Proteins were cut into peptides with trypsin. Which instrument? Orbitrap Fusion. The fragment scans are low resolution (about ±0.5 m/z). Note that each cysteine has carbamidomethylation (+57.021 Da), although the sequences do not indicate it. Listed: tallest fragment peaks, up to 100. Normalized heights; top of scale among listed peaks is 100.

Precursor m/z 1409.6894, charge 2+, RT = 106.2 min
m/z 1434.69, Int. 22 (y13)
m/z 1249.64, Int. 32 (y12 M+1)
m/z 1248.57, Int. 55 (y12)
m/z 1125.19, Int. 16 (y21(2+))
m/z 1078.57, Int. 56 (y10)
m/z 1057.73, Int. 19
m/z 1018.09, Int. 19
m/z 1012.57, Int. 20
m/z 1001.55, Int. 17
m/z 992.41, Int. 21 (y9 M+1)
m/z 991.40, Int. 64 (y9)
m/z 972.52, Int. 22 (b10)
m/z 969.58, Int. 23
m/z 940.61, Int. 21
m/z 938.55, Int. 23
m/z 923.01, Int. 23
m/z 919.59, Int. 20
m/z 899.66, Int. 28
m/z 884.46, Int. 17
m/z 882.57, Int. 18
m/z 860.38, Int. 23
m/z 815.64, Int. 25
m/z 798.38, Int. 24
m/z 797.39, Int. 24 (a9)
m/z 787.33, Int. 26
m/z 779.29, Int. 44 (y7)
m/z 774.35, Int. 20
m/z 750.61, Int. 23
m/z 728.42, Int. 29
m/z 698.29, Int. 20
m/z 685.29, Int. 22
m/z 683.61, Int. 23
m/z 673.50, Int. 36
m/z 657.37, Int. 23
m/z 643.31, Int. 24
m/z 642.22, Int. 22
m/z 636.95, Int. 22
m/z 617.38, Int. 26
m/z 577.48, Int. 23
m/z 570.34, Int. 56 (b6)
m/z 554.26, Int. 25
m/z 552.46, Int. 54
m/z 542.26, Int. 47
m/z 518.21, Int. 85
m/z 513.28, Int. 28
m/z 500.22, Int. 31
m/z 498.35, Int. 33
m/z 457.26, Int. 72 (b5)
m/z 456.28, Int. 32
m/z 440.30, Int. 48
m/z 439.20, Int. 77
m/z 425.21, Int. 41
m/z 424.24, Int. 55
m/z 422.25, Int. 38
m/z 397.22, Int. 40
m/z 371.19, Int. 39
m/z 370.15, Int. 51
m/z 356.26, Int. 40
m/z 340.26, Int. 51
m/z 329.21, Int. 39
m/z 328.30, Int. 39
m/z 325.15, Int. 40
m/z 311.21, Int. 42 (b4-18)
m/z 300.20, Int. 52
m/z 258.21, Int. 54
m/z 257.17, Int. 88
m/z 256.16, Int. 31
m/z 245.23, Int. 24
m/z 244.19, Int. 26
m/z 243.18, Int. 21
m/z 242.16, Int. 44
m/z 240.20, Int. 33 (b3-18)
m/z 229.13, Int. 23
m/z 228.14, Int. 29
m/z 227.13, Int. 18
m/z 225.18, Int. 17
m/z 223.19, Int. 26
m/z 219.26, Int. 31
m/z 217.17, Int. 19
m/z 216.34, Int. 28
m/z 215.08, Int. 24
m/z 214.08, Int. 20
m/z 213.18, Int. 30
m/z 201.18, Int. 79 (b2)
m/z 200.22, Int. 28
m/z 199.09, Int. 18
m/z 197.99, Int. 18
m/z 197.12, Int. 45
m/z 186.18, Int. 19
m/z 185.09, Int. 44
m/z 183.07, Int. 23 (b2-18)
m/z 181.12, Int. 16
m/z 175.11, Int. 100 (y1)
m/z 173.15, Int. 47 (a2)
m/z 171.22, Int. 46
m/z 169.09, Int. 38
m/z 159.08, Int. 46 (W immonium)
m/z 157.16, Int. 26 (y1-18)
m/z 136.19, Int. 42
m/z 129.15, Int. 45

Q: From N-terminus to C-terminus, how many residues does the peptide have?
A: 27 residues in total.

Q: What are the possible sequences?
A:
* TVGAQIPTGFDPTVWGISPDMASSIDR - 99%

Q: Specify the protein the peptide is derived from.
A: Fatty acid synthase (MSMEI_4637, I7GCU8), residues 2620 to 2646.

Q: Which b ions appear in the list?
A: b2, b5, b6 and b10.

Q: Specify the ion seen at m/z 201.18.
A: You are looking at b2 at m/z 201.18, which corresponds to the first 2 residues (TV), charge 1+.

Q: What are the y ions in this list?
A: y1, y7, y9, y10, y12, y13 and y21.